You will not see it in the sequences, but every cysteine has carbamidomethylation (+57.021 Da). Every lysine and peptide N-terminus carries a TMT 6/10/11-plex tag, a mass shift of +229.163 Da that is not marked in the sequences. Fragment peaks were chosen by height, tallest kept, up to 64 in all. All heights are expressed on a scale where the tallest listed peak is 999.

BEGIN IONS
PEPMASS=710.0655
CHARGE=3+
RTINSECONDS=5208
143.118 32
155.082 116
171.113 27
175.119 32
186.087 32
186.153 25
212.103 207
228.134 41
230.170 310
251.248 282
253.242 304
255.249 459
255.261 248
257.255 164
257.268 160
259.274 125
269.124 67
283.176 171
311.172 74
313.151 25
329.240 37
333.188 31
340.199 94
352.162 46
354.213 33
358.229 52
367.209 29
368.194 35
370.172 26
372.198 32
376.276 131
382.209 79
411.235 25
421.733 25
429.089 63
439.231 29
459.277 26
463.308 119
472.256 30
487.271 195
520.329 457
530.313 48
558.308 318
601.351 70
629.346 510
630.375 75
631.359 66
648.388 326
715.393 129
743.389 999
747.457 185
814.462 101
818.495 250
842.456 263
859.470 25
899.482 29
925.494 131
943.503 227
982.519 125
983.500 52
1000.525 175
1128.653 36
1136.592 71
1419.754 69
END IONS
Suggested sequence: GAEAANVTGPGGVAVQGSK
Estimated probability: 99%
Mass error: +2.7 ppm; Intensity explained: 70%; Protein: Y box binding protein 1 (A0A3Q2DM49); Location: 100-118; Organism: Cyprinodon variegatus; Stretches of unproven order: G1-A2, P10-V13
Ions assigned: 143.118 (internal-VA-CO), 155.082 (internal-GP), 171.113 (internal-VA), 186.087 (internal-AN), 212.103 (internal-GPG), 228.134 (internal-VQ), 230.170 (cleaved tag), 269.124 (internal-GPGG), 311.172 (internal-PGGV), 313.151 (internal-TGPG), 358.229 (b2), 376.276 (y1), 382.209 (internal-PGGVA), 463.308 (y2), 487.271 (b3), 520.329 (y3), 530.313 (a4), 558.308 (b4), 601.351 (a5), 629.346 (b5), 630.375 (y4-H2O), 631.359 (y4-NH3), 648.388 (y4), 715.393 (a6), 743.389 (b6), 747.457 (y5), 814.462 (a7), 818.495 (y6), 842.456 (b7), 925.494 (b8-H2O), 943.503 (b8), 982.519 (b9-H2O), 983.500 (b9-NH3), 1000.525 (b9), 1128.653 (y10), 1136.592 (b11-H2O)

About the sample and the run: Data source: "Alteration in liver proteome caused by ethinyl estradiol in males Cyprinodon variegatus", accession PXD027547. Organism of origin: Cyprinodon variegatus. Enzymatic digestion was performed using trypsin. The instrument used was LTQ Orbitrap Elite.